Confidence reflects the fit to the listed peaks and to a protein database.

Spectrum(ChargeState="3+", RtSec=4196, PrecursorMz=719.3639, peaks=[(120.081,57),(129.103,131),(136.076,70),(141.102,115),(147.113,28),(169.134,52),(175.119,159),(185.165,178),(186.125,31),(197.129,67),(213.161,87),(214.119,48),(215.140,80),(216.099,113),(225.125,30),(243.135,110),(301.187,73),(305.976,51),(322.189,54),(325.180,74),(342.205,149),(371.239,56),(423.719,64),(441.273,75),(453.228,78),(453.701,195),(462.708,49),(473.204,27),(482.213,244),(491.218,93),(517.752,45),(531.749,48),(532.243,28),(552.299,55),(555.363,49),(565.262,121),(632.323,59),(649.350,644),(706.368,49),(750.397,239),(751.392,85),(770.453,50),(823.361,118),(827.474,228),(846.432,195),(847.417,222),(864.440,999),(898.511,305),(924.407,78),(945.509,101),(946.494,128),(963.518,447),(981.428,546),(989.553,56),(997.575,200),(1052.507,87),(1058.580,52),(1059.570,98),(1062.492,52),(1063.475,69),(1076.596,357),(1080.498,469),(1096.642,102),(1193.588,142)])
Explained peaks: y1 +R = 175.119; y2 +F = 322.189; y3 +M = 453.228; y4 +V = 552.299; y5 +P = 649.350; y5²⁺ = 325.180; y6 +T = 750.397; y7 +N = 864.440; y8 +V = 963.518; y9 +L = 1076.596; b1 +[Carbamidomethyl]-K = 186.125; b4 +TYD = 565.262; b7 +SGN = 823.361; b8 +T = 924.407; b8²⁺ = 462.708; b9 +G = 981.428; b9²⁺ = 491.218; b10 +V = 1080.498; b11 +L = 1193.588; y5-NH3 = 632.323; y7-H2O = 846.432; y7-NH3 = 847.417; y7-H2O²⁺ = 423.719; y8-H2O = 945.509; y8-NH3 = 946.494; y9-H2O = 1058.580; y9-NH3 = 1059.570; b8-H2O²⁺ = 453.701; b9-H2O²⁺ = 482.213; b10-H2O = 1062.492; b10-NH3 = 1063.475; b10-H2O²⁺ = 531.749; b10-NH3²⁺ = 532.243; a10 = 1052.507; PV-CO internal = 169.134; VL-CO internal = 185.165; PV internal = 197.129; VL internal = 213.161; VN internal = 214.119; NT internal = 216.099; imm(F) = 120.081; imm(Y) = 136.076
Proposed peptide: [Carbamidomethyl]-KTYDSGNTGVLVNTPVMFR
ID confidence: 45%
Not ruled out: K[Carbamidomethyl]TYDSGNTGVLVNTPVMFR (prob. 25%); KTYD[Carbamidomethyl]SGNTGVLVNTPVMFR (prob. 10%); something unlisted (prob. 20%)
Too few site-determining ions to place the modification firmly.

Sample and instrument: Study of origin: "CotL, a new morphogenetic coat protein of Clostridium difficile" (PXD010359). Sample: Clostridioides difficile 630. Experimental condition: strain: 630; material: spores; extract: total spore proteins, urea 8 M. The peptides result from digestion with trypsin. Instrument and fragmentation method: Q Exactive HF, HCD.